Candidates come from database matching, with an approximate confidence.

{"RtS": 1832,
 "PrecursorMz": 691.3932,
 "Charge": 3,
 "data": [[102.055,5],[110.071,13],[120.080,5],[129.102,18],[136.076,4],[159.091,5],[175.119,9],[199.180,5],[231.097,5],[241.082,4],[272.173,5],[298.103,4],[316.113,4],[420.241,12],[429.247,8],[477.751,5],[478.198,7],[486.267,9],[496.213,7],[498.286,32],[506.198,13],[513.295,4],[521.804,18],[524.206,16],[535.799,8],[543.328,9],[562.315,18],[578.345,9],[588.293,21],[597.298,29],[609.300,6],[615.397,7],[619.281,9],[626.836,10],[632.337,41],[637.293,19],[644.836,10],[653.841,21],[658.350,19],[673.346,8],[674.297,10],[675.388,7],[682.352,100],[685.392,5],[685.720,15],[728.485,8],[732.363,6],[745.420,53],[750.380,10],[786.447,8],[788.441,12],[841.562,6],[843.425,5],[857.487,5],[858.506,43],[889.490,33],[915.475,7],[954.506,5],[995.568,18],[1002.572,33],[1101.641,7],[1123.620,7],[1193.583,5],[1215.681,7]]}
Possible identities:
  RVTSVDKANVLTNSLLWR	very high, 99%
PTMs: none
Formula: C91H154N28O27
Precursor mass error: +1.9 ppm
Intensity explained: 25%
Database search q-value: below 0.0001
Protein: 3-isopropylmalate dehydrogenase (leuB, B2UQ84)
Location: 190-207
Species: Akkermansia muciniphila
Peak identities: 120.080 -> b2-NH3++; 159.091 -> Imm-W; 175.119 -> y1; 420.241 -> b8-H2O++; 429.247 -> b8++; 477.751 -> b9-NH3++; 486.267 -> b9++; 535.799 -> b10++; 543.328 -> b5; 658.350 -> b6; 685.392 -> prec-H2O+++; 685.720 -> prec-NH3+++; 786.447 -> b7; 788.441 -> y6; 857.487 -> b8; 889.490 -> y7; 954.506 -> b9-NH3; 1002.572 -> y8; 1101.641 -> y9; 1215.681 -> y10

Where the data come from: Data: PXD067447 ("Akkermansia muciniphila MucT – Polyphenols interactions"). The biological source of the sample is Akkermansia muciniphila ATCC BAA-835. The sample: strain: MucT (ATCC BAA-835); material: cells; medium: basal medium; treatment: vehicle control; time: 12 h. enzyme=trypsin. The fragmentation method was HCD, and the measurements were made on Orbitrap Exploris 480.